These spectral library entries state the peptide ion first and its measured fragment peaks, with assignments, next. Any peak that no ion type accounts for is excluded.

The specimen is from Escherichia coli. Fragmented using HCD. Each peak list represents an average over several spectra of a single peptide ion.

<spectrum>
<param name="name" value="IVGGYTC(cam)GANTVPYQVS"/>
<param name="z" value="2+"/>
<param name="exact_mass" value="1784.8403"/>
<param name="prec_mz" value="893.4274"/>
<mass_to_charge>185.165 205.118 213.160 315.166 316.147 333.177 389.182 391.197 403.139 462.271 490.267 496.241 575.283 576.267 593.293 692.363 861.391 879.401 880.393 993.448 1018.486 1076.484 1094.495 1165.569 1175.552 1176.543 1193.562</mass_to_charge>
<I>43 54 35 94 29 93 1000 34 17 18 17 19 30 49 541 24 21 43 32 36 40 120 79 21 155 276 145</I>
<label>"a2" "y2" "b2" "y3-H2O" "y3-NH3" "y3" "internal PYQ" "internal YQV" "internal C(cam)GAN" "a5" "b5" "y4" "y5-H2O" "y5-NH3" "y5" "y6" "b9-H2O" "b9" "b9 isotope" "b10" "y10-NH3" "b11-H2O" "b11" "a12" "b12-H2O" "b12-NH3" "b12"</label>
</spectrum>
Chance of being right: 0.99

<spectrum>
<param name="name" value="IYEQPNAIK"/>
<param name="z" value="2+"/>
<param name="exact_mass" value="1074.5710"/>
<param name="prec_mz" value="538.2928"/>
<mass_to_charge>129.102 130.087 136.076 147.113 249.160 260.197 277.155 283.140 331.235 396.224 406.199 421.171 445.277 525.303 542.331 653.364 654.358 670.389 781.421 799.432 962.494</mass_to_charge>
<I>212 61 1000 103 613 41 186 304 58 127 21 42 38 49 538 162 38 48 69 271 169</I>
<label>"y1-H2O" "y1-NH3" "Imm-Y" "y1" "a2" "y2" "b2" "internal PNA" "y3" "internal PNAI" "b3" "internal YEQ" "y4" "y5-NH3" "y5" "y6-NH3" "y6-NH3 isotope" "y6" "y7-H2O" "y7" "y8"</label>
</spectrum>
Chance of being right: 0.99

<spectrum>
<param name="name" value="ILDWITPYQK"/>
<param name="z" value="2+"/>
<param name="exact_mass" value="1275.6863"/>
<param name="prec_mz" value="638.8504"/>
<mass_to_charge>101.072 129.103 130.087 136.076 147.113 159.092 171.113 187.145 197.129 199.108 199.181 201.124 215.139 227.176 229.118 233.129 257.161 258.145 261.124 272.176 274.119 275.172 292.129 300.172 302.114 342.203 344.161 362.172 389.182 438.235 459.740 490.230 500.287 516.245 518.261 528.282 535.288 618.324 636.335 749.419 935.498 1033.506 1050.526 1163.610</mass_to_charge>
<I>39 142 76 308 134 279 40 25 32 31 891 62 58 305 56 51 92 161 83 67 142 175 41 32 205 278 22 40 207 110 24 70 76 60 53 65 1000 85 481 235 206 27 410 95</I>
<label>"Imm-Q" "y1-H2O" "y1-NH3" "Imm-Y" "y1" "Imm-W" "internal TP-CO" "internal IT-CO" "internal IT-H2O" "internal TP" "a2" "internal LD-CO" "internal IT" "b2" "internal LD" "internal PY-CO" "y2-H2O" "y2-NH3" "internal PY" "internal WI-CO" "internal DW-CO" "y2" "internal YQ" "internal WI" "internal DW" "b3" "internal TPY-H2O" "internal TPY" "internal PYQ" "y3" "y7-NH3 2+" "internal TPYQ" "a4" "internal DWIT" "y4-NH3" "b4" "y4" "y5-H2O" "y5" "y6" "y7" "y8-NH3" "y8" "y9"</label>
</spectrum>
Chance of being right: 0.99

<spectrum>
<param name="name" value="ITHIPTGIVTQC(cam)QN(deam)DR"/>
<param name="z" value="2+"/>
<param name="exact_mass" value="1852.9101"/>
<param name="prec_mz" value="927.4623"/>
<mass_to_charge>175.119 223.155 239.114 251.150 290.145 334.187 352.198 387.160 405.173 437.287 447.272 465.282 693.263 695.325 751.867 820.397 918.457 922.366 1134.520 1191.543 1292.591 1371.633 1372.627 1389.644 1502.726 1564.779</mass_to_charge>
<I>79 104 32 98 250 190 832 12 28 122 15 232 12 29 14 25 12 32 11 30 30 37 38 1000 64 17</I>
<label>"y1" "internal HI-CO" "internal TH" "internal HI" "y2" "b3-H2O" "b3" "y3-H2O" "y3" "a4" "b4-H2O" "b4" "y5" "y12 2+" "y13 2+" "y14 2+" "prec-H2O 2+" "y7" "y9" "y10" "y11" "y12-H2O" "y12-NH3" "y12" "y13" "b14"</label>
</spectrum>
Chance of being right: 0.99

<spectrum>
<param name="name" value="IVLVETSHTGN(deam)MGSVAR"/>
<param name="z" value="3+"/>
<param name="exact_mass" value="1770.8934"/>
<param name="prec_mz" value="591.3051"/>
<mass_to_charge>141.066 143.118 158.093 159.077 171.077 171.113 175.119 185.165 189.087 201.124 225.099 229.118 239.114 246.157 326.244 342.204 427.191 489.278 506.737 515.742 550.254 559.254 600.777 609.782 620.318 665.295 674.302 714.832 723.838 735.345 771.372 780.379 792.368 829.916 893.416 1030.476 1117.509 1218.559 1347.602</mass_to_charge>
<I>24 52 32 31 42 40 265 1000 21 107 68 65 50 33 94 48 51 101 103 142 59 68 56 128 364 201 234 84 240 106 125 365 287 62 321 125 91 66 56</I>
<label>"internal TG-H2O" "internal VA-CO" "y1-NH3" "internal TG" "internal TS-H2O" "internal VA" "y1" "a2" "internal TS" "internal VE-CO" "internal SH" "internal VE" "internal HT" "y2" "b3" "internal LVE" "internal TSHT" "y5" "y10-H2O 2+" "y10 2+" "y11-H2O 2+" "y11 2+" "y12-H2O 2+" "y12 2+" "y6" "y13-H2O 2+" "y13 2+" "y14-H2O 2+" "y14 2+" "y7" "y15-H2O 2+" "y15 2+" "y8" "y16 2+" "y9" "y10" "y11" "y12" "y13"</label>
</spectrum>
Chance of being right: 0.99